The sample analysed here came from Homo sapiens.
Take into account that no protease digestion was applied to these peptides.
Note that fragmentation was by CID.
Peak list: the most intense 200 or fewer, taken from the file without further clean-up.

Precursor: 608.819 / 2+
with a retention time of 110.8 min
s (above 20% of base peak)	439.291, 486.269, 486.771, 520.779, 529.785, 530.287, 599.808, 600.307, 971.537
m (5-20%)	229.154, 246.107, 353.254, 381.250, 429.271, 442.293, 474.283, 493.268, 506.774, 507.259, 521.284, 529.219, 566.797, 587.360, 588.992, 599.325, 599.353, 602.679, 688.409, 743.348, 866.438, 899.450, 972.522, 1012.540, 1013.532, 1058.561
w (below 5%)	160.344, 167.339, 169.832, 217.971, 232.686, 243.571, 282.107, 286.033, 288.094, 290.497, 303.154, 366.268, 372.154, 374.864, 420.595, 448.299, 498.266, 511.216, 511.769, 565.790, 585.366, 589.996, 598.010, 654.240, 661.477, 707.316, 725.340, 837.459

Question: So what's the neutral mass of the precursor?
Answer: 1215.623 Da, where the mass equals 2 times (m/z − 1.00728).

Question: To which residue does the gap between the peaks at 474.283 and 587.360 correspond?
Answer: A difference of 113.077 is observed; it matches leucine or isoleucine (L/I), residue mass 113.084.

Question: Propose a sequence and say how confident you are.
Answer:
1. SASPDATIRIW, probability 99%

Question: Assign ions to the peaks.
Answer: 246.107 (b3+), 474.283 (y3+), 486.269 (y8++), 486.771 (y8++ isotope), 498.266 (b10-NH3++), 506.774 (b10++), 511.216 (b6-H2O+), 520.779 (y9-H2O++), 521.284 (y9-H2O++ isotope), 529.219 (b6+), 529.785 (y9++), 530.287 (y9++ isotope), 587.360 (y4+), 599.808 (precursor-H2O++), 600.307 (precursor-H2O++ isotope), 688.409 (y5+), 725.340 (b8-H2O+), 743.348 (b8+), 899.450 (b9+), 971.537 (y8+), 1012.540 (b10+), 1058.561 (y9+)